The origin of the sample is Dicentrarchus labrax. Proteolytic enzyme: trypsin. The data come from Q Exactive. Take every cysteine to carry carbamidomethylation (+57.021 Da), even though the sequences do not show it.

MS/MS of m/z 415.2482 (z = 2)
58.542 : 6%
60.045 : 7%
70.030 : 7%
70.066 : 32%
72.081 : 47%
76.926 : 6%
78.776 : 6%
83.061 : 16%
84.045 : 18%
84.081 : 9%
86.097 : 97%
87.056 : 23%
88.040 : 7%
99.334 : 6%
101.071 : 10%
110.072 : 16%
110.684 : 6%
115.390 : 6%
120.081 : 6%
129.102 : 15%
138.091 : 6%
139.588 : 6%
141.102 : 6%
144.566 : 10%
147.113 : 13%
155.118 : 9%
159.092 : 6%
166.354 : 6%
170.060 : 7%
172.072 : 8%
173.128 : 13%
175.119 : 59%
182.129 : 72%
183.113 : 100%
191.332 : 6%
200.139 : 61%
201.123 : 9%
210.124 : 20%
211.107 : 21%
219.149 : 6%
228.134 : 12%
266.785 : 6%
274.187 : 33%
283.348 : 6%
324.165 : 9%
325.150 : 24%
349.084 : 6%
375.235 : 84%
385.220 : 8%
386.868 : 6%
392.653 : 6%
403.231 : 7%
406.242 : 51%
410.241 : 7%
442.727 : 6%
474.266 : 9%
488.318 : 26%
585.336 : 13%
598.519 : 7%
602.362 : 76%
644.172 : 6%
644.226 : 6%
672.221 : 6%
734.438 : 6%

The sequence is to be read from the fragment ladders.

The precursor at m/z 415.2482 with charge 2+ has a neutral mass of 828.482 Da.

Starting from water plus a proton (19.018), the y series reads from the C-terminus:
y1 175.119: +156.101 = R
y2 274.187: +99.068 = V
y3 375.235: +101.048 = T
y4 488.318: +113.083 = L/I
y5 602.362: +114.044 = N
The gap from the last y ion to the whole peptide (MH+) is 227.13, which corresponds to possibly A + R, or L/I + N, or Q + V (order not shown)

These singly charged ions give only part of the sequence: [gap 227.13]NLTVR. Mass does not tell L from I, so L stands for either.

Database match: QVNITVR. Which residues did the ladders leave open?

227.13 Da is QV, whose residues add up to 227.127.
Peptide mass: 828.482 Da (calculated).

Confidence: firm, 98%
What each peak is: int TV-H2O (183.113); Imm-L/I (86.097); y3 (375.235); y5 (602.362); a2 (200.139); y1 (175.119); precursor-H2O++ (406.242); Imm-V (72.081); y2 (274.187); y4 (488.318); b3-NH3 (325.150); Imm-N (87.056); b2-NH3 (211.107); b2-H2O (210.124); Imm-Q-NH3 (84.045); int TV-CO (173.128); y5-NH3 (585.336); b2 (228.134); a1 (101.071); int TV (201.123); b3-H2O (324.165)